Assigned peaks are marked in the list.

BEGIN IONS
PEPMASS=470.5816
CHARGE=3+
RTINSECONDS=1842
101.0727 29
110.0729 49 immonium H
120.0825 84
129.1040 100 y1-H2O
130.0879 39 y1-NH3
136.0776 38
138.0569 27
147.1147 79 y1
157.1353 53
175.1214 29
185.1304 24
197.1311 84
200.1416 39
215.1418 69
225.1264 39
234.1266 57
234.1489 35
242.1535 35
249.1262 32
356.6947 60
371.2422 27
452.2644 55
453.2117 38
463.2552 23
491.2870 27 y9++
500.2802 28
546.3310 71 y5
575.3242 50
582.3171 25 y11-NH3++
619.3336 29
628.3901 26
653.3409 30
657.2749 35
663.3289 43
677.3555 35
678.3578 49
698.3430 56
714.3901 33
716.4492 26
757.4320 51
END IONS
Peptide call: NDQAHQGLSAQLK (confidence 90%)
Elemental formula: C58H96N20O21
Backbone bonds with an ion: 3 of 12
Precursor neutral mass: 1408.723 Da

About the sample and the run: Digestion protease: trypsin. Measured on Q Exactive HF-X (HCD).